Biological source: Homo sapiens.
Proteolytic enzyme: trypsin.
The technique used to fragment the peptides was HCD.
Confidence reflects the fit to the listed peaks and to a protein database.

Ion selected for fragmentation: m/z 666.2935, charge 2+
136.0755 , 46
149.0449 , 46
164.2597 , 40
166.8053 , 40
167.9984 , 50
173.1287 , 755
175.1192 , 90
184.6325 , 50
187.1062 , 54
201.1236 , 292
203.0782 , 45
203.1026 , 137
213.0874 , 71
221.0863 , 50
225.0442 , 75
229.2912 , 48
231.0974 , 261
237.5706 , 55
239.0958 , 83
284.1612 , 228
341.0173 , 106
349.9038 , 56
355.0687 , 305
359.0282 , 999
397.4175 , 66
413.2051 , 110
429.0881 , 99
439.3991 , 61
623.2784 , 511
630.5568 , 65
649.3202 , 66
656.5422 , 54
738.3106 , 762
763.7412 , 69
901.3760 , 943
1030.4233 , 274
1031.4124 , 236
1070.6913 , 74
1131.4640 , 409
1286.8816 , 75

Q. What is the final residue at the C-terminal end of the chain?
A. Arginine, i.e. R.

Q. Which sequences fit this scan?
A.
#1 SLTEYN[Deamidated]STMER: 99%

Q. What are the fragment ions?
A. immonium Y at 136.0755, a2 at 173.1287, y1 at 175.1192, b2 at 201.1236, int. TE-CO at 203.1026, int. TE-H2O at 213.0874, int. TE at 231.0974, b3-H2O at 284.1612, b4-H2O at 413.2051, y5 at 623.2784, y6 at 738.3106, y7 at 901.3760, y8 at 1030.4233, y9 at 1131.4640